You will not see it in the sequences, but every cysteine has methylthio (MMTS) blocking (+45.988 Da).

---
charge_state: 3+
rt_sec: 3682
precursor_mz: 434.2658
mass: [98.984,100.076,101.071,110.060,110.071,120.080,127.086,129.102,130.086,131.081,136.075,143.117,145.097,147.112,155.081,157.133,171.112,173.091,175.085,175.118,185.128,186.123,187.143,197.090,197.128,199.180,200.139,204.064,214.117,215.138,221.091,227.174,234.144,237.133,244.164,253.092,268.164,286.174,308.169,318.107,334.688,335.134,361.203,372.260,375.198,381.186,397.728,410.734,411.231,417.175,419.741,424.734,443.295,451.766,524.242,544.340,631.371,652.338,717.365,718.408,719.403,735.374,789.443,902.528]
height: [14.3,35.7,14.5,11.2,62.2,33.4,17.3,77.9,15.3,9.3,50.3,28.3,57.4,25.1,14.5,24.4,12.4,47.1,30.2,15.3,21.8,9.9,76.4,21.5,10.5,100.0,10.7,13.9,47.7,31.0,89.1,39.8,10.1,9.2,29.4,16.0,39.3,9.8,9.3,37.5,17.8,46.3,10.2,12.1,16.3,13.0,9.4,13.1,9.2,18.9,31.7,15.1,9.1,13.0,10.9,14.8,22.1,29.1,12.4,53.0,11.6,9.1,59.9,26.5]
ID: ATLILASSTAKPK (high)
Elemental formula: C58H105N15O18 | Intensity explained: 31% | Backbone bonds with an ion: 11 of 12 | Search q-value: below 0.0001 | Stretches of unproven order: A1-T2
Annotation: 147.112: y1 +K; 244.164: y2 +P; 372.260: y3 +K; 443.295: y4 +A; 544.340: y5 +T; 631.371: y6 +S; 718.408: y7 +S; 789.443: y8 +A; 902.528: y9 +L; 451.766: y9^2; 173.091: b2 +AT; 286.174: b3 +L; 129.102: y1-18; 130.086: y1-17; 155.081: b2-18; 268.164: b3-18; 145.097: a2

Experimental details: The origin of the sample is Saccharomyces cerevisiae. Sample details: material: whole cell lysate, affinity pulldown eluate; medium: YPD; time: mid-exponential phase. Cleaved with trypsin. The mass spectrometer used for acquisition was Q Exactive.